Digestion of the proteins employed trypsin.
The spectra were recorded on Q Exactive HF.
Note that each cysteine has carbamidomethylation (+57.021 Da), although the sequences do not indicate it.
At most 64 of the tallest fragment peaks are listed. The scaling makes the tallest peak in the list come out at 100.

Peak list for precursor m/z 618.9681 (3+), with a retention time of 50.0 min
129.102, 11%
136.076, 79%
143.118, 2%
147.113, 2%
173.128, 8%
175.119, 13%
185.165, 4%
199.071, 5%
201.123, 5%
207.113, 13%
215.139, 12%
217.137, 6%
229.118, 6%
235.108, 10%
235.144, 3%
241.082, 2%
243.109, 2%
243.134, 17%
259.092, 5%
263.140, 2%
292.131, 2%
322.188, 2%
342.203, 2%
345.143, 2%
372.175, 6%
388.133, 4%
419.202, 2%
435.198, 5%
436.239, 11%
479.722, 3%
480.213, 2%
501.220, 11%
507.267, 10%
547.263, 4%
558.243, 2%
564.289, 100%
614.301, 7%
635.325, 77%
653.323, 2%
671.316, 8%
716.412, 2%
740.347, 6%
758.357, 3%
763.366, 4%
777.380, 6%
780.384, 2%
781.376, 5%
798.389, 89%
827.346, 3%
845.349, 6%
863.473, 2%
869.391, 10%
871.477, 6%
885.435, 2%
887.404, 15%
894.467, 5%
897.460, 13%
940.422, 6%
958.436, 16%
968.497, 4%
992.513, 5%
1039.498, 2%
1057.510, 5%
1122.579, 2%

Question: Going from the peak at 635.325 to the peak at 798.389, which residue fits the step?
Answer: The step is 163.064; tyrosine (Y) has residue mass 163.063 and matches it.

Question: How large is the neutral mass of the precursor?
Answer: Using (m/z − 1.00728) × 3, the mass is 1853.882 Da.

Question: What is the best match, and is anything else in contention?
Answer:
- IEEELGSEAVYAGANFR	0.99

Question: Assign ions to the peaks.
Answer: 136.076 Imm-Y | 175.119 y1 | 207.113 int YA-CO | 215.139 a2 | 235.108 int YA | 235.144 int VY-CO | 241.082 int EE-H2O | 243.109 int GAN | 243.134 b2 | 259.092 int EE | 263.140 int VY | 292.131 int YAG | 322.188 y2 | 345.143 int GSEA | 372.175 b3 | 388.133 int EEE | 419.202 y3-NH3 | 501.220 b4 | 507.267 y4 | 547.263 y5-NH3 | 564.289 y5 | 614.301 b5 | 635.325 y6 | 740.347 b7-H2O | 758.357 b7 | 798.389 y7 | 869.391 b8-H2O | 887.404 b8 | 897.460 y8 | 940.422 b9-H2O | 958.436 b9 | 968.497 y9 | 1039.498 b10-H2O | 1057.510 b10